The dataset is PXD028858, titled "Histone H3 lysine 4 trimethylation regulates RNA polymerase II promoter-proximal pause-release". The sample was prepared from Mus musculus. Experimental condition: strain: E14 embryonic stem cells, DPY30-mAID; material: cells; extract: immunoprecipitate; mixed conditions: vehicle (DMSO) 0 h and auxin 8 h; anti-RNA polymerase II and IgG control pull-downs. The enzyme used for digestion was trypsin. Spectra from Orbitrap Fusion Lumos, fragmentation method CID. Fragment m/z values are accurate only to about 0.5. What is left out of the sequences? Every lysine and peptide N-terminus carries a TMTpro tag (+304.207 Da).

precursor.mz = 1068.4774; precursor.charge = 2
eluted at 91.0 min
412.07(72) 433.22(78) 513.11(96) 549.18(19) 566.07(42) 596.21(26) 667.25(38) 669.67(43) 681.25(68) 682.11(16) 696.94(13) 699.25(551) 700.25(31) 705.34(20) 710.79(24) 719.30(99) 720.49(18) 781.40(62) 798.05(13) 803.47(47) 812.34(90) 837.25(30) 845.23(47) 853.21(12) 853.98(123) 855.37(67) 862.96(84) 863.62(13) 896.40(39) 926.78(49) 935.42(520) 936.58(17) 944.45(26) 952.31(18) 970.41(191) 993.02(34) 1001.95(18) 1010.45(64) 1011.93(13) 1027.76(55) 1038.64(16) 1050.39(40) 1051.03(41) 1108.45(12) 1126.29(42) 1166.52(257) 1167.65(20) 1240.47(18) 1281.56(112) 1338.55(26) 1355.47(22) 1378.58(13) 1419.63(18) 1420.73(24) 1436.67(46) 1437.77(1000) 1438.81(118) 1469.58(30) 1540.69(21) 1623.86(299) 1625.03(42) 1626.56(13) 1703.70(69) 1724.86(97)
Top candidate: QYANDNGVDGVWTYDD (very high, 99%)
Molecular formula: C87[13C]7H131N21[15N]2O34 | Calculated monoisotopic mass: 2134.9404 Da | Explained intensity: 69% | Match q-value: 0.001 | From protein: Immunoglobulin G-binding protein G (spg, P06654) | Location: 328-343 | Species: Streptococcus sp. | Cleavage: one end was not made by the enzyme | Residues the ladder does not order: G7-V8, G10-V11, Y14-D16
Peak annotations:
* 412.07 = y_3
* 433.22 = b_1
* 513.11 = y_4
* 596.21 = b_2
* 667.25 = b_3
* 681.25 = y_5-H2O
* 682.11 = y_5-H2O isotope
* 699.25 = y_5
* 700.25 = y_5 isotope
* 781.40 = b_4
* 837.25 = y_7-H2O
* 855.37 = y_7
* 896.40 = b_5
* 952.31 = y_8-H2O
* 970.41 = y_8
* 1010.45 = b_6
* 1050.39 = b_7-NH3
* 1108.45 = y_10-H2O
* 1166.52 = b_8
* 1167.65 = b_8 isotope
* 1281.56 = b_9
* 1355.47 = y_12
* 1419.63 = b_11-H2O
* 1420.73 = b_11-NH3
* 1437.77 = b_11
* 1438.81 = b_11 isotope
* 1469.58 = y_13
* 1540.69 = y_14
* 1623.86 = b_12
* 1625.03 = b_12 isotope
* 1703.70 = y_15
* 1724.86 = b_13